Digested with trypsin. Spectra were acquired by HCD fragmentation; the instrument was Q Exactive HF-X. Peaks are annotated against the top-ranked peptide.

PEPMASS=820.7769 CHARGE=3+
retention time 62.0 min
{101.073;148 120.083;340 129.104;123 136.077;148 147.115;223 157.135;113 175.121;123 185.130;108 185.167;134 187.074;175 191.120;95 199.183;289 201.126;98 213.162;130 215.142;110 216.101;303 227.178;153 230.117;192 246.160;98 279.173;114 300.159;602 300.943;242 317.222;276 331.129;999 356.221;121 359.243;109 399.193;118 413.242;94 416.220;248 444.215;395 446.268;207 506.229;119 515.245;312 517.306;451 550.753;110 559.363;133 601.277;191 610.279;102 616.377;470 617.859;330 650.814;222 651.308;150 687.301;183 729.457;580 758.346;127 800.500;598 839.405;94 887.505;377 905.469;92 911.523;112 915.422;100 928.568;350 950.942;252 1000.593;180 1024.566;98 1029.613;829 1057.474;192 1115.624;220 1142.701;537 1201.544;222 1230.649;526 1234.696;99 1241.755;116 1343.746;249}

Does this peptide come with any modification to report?
Negative.

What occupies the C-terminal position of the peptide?
Lysine, i.e. K.

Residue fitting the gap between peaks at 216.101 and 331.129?
The observed gap, 115.028, agrees with the residue mass of aspartate (D), 115.027.

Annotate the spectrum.
mz,ion
101.073,Q immonium
129.104,y1-H2O
147.115,y1
157.135,internal IA-CO
185.130,internal IA
185.167,internal VL-CO
187.074,internal EG
201.126,internal TV
213.162,internal VL
215.142,internal LT
216.101,b2
230.117,internal TQ
300.159,internal DIA
317.222,y3
331.129,b3
356.221,y7-H2O++
413.242,internal IVAE
416.220,a4
444.215,b4
446.268,y4
515.245,b5
517.306,y5
616.377,y6
687.301,b7
729.457,y7
800.500,y8
887.505,y18++
911.523,y9-NH3
928.568,y9
1029.613,y10
1142.701,y11
1201.544,b13-H2O
1241.755,y12

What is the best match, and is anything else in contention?
TNDIAGDGTTTATVLTQAIVAEGLK, firm, 99%

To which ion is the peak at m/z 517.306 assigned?
Ion: y5. m/z: 517.306. Corresponds to the last 5 residues (AEGLK), charge 1+.